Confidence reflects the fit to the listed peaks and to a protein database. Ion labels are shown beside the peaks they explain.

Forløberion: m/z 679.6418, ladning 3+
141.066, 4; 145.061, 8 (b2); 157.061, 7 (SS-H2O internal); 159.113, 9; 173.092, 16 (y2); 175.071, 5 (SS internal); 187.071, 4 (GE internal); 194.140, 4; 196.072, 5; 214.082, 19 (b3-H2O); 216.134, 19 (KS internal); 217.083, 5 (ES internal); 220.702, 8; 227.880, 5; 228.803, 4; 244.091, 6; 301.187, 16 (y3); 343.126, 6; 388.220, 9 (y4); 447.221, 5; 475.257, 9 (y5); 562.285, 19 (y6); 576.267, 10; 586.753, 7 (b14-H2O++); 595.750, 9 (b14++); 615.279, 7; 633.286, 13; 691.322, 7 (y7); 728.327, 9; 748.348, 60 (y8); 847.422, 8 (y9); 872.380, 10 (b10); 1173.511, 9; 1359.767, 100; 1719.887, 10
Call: GSSSGGHKSSSSGSVGESSSKGP
Est. probability: 90%
Modified residues: none; Formula: C78H129N27O37; Calculated monoisotopic mass: 2035.9043 Da; Error: -0.3 ppm; Explained intensity: 52%; Backbone bonds with an ion: 10 of 22; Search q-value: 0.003; From protein: Keratin, type I cytoskeletal 10 (KRT10, P13645); Organism: Homo sapiens; Measured neutral mass: 2035.904 Da

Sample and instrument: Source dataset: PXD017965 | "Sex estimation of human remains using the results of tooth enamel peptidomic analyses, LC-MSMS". The sample under study is from Homo sapiens. Conditions of this sample: material: tooth enamel (archaeological remains). Protease: none. The measurements were made on Q Exactive.